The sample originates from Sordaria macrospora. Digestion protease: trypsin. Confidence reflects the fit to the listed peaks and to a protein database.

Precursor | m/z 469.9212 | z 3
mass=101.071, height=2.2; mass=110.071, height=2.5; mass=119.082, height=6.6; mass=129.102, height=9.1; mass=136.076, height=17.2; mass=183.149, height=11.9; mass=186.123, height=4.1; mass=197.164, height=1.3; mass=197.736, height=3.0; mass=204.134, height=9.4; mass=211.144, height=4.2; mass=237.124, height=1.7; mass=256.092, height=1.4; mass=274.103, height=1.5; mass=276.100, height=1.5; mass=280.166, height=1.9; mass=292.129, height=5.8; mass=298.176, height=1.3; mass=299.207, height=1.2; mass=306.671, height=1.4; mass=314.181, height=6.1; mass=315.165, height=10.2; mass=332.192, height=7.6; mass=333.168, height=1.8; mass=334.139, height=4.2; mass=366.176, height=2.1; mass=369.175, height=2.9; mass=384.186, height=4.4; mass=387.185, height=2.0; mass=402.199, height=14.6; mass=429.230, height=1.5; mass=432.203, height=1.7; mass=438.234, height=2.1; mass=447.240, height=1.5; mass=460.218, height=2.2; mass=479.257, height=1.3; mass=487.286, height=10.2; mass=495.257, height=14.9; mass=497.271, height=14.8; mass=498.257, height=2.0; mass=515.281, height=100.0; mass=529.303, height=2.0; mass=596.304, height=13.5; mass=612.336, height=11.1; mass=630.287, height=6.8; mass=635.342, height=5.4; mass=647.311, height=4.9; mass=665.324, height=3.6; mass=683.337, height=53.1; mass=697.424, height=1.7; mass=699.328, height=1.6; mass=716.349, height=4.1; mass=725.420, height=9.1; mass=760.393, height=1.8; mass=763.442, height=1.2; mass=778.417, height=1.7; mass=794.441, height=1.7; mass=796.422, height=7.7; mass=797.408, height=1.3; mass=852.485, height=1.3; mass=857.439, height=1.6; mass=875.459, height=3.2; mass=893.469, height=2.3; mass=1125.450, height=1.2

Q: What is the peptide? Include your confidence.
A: KGSELPLSTYQGK
Confidence: 0.99

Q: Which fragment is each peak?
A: [(515.281, "b(5)"), (683.337, "y(6)"), (136.076, "Y immonium"), (495.257, "y(4)"), (497.271, "b(5)-H2O"), (402.199, "b(4)"), (596.304, "y(5)"), (183.149, "internal-LP-CO"), (612.336, "b(6)"), (487.286, "a(5)"), (315.165, "y(3)-NH3"), (204.134, "y(2)"), (129.102, "y(1)-H2O"), (725.420, "b(7)"), (796.422, "y(7)"), (332.192, "y(3)"), (314.181, "y(3)-H2O"), (292.129, "internal-YQ"), (384.186, "b(4)-H2O"), (211.144, "internal-LP"), (186.123, "b(2)"), (665.324, "y(6)-H2O"), (875.459, "y(8)-H2O"), (893.469, "y(8)"), (101.071, "Q immonium"), (438.234, "y(8)-H2O++"), (387.185, "internal-GSEL"), (498.257, "b(5)-NH3"), (280.166, "internal-PLS-H2O"), (333.168, "y(6)-H2O++"), (794.441, "b(8)-H2O"), (778.417, "y(7)-H2O"), (697.424, "a(7)"), (447.240, "y(8)++"), (274.103, "internal-GSE"), (256.092, "internal-GSE-H2O"), (306.671, "b(6)++"), (298.176, "internal-PLS")]

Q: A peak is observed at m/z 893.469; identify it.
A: The identity of the m/z 893.469 peak is y(8): the last 8 residues (PLSTYQGK), charge 1+.

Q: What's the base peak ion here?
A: The peak at m/z 515.281 is the ion b(5), which here means the first 5 residues (KGSEL), charge 1+.

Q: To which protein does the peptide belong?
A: Glutathione peroxidase (SMACR_06594, A0A8S8ZXK0), residues 73 to 85.

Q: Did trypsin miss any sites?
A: Uncut after K1; total 1.